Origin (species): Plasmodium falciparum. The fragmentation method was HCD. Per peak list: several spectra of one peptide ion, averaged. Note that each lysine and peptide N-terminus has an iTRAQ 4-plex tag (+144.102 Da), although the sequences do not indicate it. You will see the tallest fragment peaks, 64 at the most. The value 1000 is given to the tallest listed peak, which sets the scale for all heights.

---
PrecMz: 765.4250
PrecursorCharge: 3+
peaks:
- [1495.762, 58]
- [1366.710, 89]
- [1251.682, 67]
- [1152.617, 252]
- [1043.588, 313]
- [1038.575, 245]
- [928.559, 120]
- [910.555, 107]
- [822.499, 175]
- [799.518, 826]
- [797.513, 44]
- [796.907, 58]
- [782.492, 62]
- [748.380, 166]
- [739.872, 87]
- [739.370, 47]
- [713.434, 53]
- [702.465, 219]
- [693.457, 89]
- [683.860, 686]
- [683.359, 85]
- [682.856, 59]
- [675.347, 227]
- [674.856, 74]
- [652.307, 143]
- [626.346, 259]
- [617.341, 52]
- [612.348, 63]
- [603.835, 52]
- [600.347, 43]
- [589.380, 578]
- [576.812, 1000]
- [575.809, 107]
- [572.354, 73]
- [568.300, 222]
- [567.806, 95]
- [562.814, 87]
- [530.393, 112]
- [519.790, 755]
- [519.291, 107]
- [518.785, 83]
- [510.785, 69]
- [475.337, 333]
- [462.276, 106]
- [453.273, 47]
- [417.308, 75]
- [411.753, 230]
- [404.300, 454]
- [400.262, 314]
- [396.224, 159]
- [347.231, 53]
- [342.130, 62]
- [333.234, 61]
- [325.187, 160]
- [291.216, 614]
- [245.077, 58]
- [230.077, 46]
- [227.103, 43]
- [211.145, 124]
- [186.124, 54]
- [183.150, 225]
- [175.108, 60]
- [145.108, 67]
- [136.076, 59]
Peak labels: 136.076: immonium Y, 145.108: whole tag, 183.150: int. PL-CO, 211.145: int. PL, 227.103: int. EP, 230.077: int. DN, 245.077: int. DE, 291.216: y1, 325.187: int. PLN, 342.130: int. DEP, 347.231: b3(2+), 396.224: int. PLNA, 400.262: y6(2+), 404.300: y2, 411.753: b4(2+), 417.308: b1, 453.273: b5-H2O(2+), 462.276: b5(2+), 475.337: y3, 510.785: b6-H2O(2+), 519.790: b6(2+), 530.393: b2, 567.806: b7-H2O(2+), 568.300: b7-NH3(2+), 572.354: y4-NH3, 576.812: b7(2+), 589.380: y4, 617.341: b8-H2O(2+), 626.346: b8(2+), 674.856: b9-H2O(2+), 675.347: b9-NH3(2+), 683.860: b9(2+), 693.457: b3, 702.465: y5, 739.370: b10-H2O(2+), 739.872: b10-NH3(2+), 748.380: b10(2+), 782.492: y6-NH3, 796.907: b11(2+), 799.518: y6, 822.499: b4, 910.555: y7-H2O, 928.559: y7, 1038.575: b6, 1043.588: y8, 1152.617: b7, 1251.682: b8, 1366.710: b9, 1495.762: b10
Sequences that fit:
1. KIYETDNVDEPLNAIK (confident, 99%)
Mods: only the fixed ones | Elemental formula: C94[13C]9H168N23[15N]3O32 | Calculated monoisotopic mass: 2293.2531 Da | Bonds covered: 15 of 15 | Stretches of unproven order: none